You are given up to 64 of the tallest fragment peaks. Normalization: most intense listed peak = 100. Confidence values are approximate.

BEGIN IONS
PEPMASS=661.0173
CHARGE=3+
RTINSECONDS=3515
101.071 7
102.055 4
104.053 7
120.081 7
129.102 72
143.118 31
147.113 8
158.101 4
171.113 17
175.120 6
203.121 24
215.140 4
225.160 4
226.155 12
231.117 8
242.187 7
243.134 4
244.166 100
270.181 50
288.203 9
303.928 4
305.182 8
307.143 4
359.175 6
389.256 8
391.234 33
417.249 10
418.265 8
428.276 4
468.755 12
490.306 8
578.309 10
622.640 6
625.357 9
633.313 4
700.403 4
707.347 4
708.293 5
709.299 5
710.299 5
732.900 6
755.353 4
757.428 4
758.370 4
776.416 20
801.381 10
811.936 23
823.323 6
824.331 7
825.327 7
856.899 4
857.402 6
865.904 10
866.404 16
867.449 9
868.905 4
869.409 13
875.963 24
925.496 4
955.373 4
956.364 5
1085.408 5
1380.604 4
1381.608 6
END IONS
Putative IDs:
- MVQASSQSLLPPAQDRPR (prob. 99%)
Modified residues: none | Formula: C83H141N27O27S | Precursor error: +4.5 ppm | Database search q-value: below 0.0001 | Organism: Mus musculus | Residues whose order the peaks leave open: S6-Q7, S8-L10, P11-D15, R16-P17
Fragment matches: 101.07: imm. Q; 104.05: imm. M; 175.12: y_1; 203.12: a_2; 231.12: b_2; 359.18: b_3; 428.28: y_3; 468.76: y_8^2; 625.36: y_11^2; 732.90: y_13^2; 776.42: y_14^2; 811.94: y_15^2; 867.45: y_16-NH3^2; 875.96: y_16^2; 925.50: y_17^2

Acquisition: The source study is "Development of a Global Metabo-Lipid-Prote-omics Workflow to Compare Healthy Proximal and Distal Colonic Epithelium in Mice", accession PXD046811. Organism(s): Mus musculus. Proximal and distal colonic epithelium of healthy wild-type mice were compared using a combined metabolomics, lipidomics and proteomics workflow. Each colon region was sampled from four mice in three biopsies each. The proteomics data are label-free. Sample details: genotype: wild type; health: healthy. The sample was digested using trypsin. Mass spectrometer: Q Exactive HF-X. Fragmentation method: HCD.